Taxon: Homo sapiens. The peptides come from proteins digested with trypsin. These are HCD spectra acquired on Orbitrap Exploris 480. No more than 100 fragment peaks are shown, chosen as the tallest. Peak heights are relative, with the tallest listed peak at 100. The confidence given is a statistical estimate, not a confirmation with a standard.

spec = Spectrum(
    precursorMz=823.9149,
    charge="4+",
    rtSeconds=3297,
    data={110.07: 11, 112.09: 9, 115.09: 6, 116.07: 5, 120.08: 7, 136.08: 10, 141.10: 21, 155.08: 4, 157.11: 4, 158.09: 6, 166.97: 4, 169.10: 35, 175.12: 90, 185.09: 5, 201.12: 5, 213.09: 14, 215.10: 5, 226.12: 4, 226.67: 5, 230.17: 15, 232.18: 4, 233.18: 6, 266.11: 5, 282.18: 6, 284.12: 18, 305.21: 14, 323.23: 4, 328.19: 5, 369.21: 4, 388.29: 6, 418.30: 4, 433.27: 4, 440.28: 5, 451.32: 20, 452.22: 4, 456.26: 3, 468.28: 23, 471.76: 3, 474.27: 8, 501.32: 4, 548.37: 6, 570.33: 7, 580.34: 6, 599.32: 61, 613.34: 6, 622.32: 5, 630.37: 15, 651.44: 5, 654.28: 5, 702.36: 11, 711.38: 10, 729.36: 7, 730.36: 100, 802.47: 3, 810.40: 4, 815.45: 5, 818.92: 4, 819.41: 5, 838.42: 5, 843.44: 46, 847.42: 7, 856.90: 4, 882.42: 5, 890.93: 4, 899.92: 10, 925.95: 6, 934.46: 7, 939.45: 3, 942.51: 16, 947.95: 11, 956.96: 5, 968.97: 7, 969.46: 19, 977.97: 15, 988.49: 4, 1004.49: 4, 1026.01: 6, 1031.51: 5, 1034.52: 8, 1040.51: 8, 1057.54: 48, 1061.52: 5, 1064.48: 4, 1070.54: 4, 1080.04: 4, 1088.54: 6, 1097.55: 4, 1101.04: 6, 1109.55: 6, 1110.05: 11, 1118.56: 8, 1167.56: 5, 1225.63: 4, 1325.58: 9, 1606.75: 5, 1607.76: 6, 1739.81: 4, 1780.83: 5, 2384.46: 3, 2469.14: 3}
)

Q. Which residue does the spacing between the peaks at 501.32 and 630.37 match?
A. Peak-to-peak difference 129.05; matches glutamate (E), residue mass 129.04.

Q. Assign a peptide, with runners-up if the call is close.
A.
  [+304.2071]-YMMIVDPAISSSGPAGSYRPYDEGLRR	99%

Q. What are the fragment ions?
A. {"Imm-R-NH3": 112.09, "Imm-Y": 136.08, "PA-CO internal": 141.10, "GP internal": 155.08, "y1-H2O": 157.11, "y1-NH3": 158.09, "PA internal": 169.10, "y1": 175.12, "DP-CO internal": 185.09, "IS internal": 201.12, "DP internal": 213.09, "VD internal": 215.10, "GPA internal": 226.12, "PAI internal": 282.18, "DPA internal": 284.12, "intact tag": 305.21, "IVD internal": 328.19, "PAIS internal": 369.21, "a1": 440.28, "EGLR internal": 456.26, "b1": 468.28, "y4": 501.32, "b2": 599.32, "y5-NH3": 613.34, "y5": 630.37, "a3": 702.36, "b3": 730.36, "y14-NH3^2": 810.40, "a4": 815.45, "y14^2": 818.92, "precursor-H2O^4": 819.41, "y15-H2O^2": 838.42, "b4": 843.44, "y15^2": 847.42, "y16-NH3^2": 882.42, "y16^2": 890.93, "y17-NH3^2": 925.95, "y17^2": 934.46, "b5": 942.51, "y18-H2O^2": 968.97, "y18-NH3^2": 969.46, "y18^2": 977.97, "y8-NH3": 988.49, "y19-NH3^2": 1026.01, "y19^2": 1034.52, "b6": 1057.54, "y20-NH3^2": 1061.52, "y21-H2O^2": 1109.55, "y21-NH3^2": 1110.05, "y21^2": 1118.56, "y22-NH3^2": 1167.56, "b8": 1225.63}

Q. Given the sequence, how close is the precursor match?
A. Error -1.1 ppm vs. calculated m/z 823.9158.

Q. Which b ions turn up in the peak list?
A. b1, b2, b3, b4, b5, b6 and b8.

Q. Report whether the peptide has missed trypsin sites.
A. n = 1; after R26.